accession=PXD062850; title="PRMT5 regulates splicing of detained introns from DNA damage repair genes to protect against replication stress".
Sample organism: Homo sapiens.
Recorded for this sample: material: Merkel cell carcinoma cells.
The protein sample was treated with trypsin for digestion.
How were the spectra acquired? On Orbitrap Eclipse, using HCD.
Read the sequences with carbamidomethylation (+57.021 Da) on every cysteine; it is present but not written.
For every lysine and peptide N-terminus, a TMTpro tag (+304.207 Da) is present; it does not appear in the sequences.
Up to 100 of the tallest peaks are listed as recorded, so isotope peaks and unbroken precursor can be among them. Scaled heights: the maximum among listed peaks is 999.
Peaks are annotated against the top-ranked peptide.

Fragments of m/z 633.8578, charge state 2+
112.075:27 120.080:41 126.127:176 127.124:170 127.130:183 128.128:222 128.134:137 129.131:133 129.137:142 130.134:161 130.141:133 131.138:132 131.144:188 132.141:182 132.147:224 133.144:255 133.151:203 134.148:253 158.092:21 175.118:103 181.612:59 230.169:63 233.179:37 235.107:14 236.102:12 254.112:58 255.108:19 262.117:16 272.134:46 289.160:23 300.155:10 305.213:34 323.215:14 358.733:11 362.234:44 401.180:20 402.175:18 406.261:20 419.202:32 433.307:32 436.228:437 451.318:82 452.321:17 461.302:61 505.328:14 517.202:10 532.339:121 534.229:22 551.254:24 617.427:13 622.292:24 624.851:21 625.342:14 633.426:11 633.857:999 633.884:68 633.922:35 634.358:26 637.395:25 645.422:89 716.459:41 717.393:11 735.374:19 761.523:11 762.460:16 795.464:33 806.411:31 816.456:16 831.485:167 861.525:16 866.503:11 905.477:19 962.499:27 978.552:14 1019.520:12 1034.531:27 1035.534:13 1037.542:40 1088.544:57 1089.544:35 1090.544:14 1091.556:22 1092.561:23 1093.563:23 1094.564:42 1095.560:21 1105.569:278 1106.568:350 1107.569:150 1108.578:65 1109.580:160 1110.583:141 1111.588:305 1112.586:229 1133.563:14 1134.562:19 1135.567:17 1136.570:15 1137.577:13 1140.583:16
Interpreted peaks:
175.118 y1 +R
289.160 y2 +N
436.228 y3 +F
551.254 y4 +D
622.292 y5 +A
735.374 y6 +L
806.411 y7 +A
905.477 y8 +V
362.234 b1 +G
461.302 b2 +V
532.339 b3 +A
645.422 b4 +L
716.459 b5 +A
831.485 b6 +D
978.552 b7 +F
158.092 y1-NH3
272.134 y2-NH3
419.202 y3-NH3
534.229 y4-NH3
433.307 a2
617.427 a4
624.851 p-H2O^2
625.342 p-NH3^2
633.857 p^2
300.155 internal LAD
120.080 immonium F
305.213 whole tag
126.127 tag reporter
127.124 tag reporter
127.130 tag reporter
128.128 tag reporter
128.134 tag reporter
129.131 tag reporter
129.137 tag reporter
130.134 tag reporter
130.141 tag reporter
131.138 tag reporter
131.144 tag reporter
132.141 tag reporter
132.147 tag reporter
133.144 tag reporter
133.151 tag reporter
134.148 tag reporter
634.358 p^2 isotope
Match: GVALADFNR
Confidence in the match: very strong, 99%
Competing matches: none close
Mods: only the fixed ones
Chemical formula: C50[13C]7H92N14[15N]2O16
Mass error: -3.3 ppm
Bonds covered: 8 of 8
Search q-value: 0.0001
From protein: Cartilage acidic protein 1 (CRTAC1, Q9NQ79)
Species: Homo sapiens